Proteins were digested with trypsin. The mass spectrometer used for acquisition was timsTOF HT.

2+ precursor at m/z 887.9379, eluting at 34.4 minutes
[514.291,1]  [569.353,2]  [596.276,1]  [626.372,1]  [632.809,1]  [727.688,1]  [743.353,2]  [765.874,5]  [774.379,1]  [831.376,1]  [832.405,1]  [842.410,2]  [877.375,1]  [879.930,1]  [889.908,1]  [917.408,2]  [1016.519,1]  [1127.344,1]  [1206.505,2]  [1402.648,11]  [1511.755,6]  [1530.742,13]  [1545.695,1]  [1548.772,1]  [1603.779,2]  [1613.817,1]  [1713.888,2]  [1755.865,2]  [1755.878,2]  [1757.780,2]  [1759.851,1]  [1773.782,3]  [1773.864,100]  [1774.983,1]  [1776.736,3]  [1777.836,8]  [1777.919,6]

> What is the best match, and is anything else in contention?
IMKPVGMTSSFGSYNR
Certainty: confident, 99%

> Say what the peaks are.
569.353 is b(5)+; 596.276 is y(5)+; 626.372 is b(6)+; 743.353 is y(6)+; 765.874 is y(14)++; 831.376 is y(15)++; 917.408 is y(8)+; 1206.505 is y(11)+; 1402.648 is y(13)+; 1530.742 is y(14)+

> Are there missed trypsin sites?
The peptide contains none.

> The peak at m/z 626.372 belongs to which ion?
At m/z 626.372 the ion is b(6)+, which denotes the first 6 residues (IMKPVG), charge 1+.

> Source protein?
Serine hydrolase (D1632_05160, A0A3M7LEA2), residues 202 to 217; number of other genes with the same peptide: 1.